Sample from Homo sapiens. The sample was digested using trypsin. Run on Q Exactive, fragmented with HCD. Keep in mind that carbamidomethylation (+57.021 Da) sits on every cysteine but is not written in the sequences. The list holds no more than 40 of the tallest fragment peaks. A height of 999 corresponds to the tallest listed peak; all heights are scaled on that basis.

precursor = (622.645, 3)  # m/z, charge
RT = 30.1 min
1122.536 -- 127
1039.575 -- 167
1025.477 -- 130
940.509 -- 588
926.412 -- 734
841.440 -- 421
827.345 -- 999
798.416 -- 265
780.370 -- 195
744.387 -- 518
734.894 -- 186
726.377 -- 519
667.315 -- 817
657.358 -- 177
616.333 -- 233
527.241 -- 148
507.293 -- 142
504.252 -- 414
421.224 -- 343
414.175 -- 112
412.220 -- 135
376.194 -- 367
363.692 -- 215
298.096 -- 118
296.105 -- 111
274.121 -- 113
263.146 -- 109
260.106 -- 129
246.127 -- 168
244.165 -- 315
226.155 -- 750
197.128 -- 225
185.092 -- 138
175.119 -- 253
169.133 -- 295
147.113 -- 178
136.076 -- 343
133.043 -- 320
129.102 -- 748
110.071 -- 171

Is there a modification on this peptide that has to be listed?
No modifications to list.

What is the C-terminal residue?
R = arginine.

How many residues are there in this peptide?
17 residues long.

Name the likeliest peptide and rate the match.
KSVSPSASPVVCYQSNR [99%]

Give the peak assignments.
y1 +R (175.119), y3 +SN (376.194), y4 +Q (504.252), y5 +Y (667.315), y6 +C (827.345), y6++ (414.175), y7 +V (926.412), y8 +V (1025.477), y9 +P (1122.536), b7 (657.358), b8 +S (744.387), b9 +P (841.440), b9++ (421.224), b10 +V (940.509), b11 +V (1039.575), b8-H2O (726.377), b8-H2O++ (363.692), b9-H2O++ (412.220), int. PV-CO (169.133), int. SP (185.092), int. PV (197.128), int. VC (260.106), immonium C(cam) (133.043), immonium Y (136.076)

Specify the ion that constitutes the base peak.
The peak at m/z 827.345 is assigned to y6, which represents the last 6 residues (CYQSNR), charge 1+.

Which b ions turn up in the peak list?
b7, b8, b9, b10 and b11.

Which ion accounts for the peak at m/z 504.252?
m/z 504.252 is labelled y4, which refers to the last 4 residues (QSNR), charge 1+.